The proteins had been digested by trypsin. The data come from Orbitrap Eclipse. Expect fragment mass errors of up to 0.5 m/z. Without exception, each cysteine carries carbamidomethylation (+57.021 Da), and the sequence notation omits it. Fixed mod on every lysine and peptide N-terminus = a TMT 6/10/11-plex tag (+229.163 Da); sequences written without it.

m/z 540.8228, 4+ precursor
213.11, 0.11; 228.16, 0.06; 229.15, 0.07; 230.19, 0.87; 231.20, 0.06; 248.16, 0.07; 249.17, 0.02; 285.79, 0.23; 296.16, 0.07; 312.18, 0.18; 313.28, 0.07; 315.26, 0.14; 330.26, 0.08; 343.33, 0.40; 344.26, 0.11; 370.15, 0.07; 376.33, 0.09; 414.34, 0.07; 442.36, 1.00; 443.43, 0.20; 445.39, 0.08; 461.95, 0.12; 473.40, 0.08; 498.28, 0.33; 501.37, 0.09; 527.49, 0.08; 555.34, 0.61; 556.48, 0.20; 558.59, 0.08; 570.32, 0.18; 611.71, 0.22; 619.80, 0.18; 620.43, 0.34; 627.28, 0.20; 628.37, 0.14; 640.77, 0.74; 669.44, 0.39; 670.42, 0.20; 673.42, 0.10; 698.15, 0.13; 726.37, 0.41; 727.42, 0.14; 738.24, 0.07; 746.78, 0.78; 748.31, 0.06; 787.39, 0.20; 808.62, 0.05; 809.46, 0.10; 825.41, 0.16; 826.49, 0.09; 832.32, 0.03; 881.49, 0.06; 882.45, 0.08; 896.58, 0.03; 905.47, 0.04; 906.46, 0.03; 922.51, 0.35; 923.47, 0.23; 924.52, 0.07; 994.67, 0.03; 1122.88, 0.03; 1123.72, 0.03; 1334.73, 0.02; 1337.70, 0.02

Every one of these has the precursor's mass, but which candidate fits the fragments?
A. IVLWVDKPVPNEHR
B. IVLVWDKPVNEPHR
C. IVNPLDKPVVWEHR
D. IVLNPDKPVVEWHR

Result: D, IVLNPDKPVVEWHR.

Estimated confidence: near certain, 99%
Fragment assignments:
312.18 y2
315.26 a1
343.33 b1
414.34 a2
442.36 b2
443.43 b2 isotope
461.95 y7^2
498.28 y3
527.49 a3
555.34 b3
556.48 b3 isotope
619.80 b7^2
627.28 y4
640.77 y8^2
669.44 b4
670.42 b4 isotope
698.15 y9^2
726.37 y5
727.42 y5 isotope
746.78 y10^2
825.41 y6
826.49 y6 isotope
881.49 b6
905.47 y7-NH3
922.51 y7
923.47 y7 isotope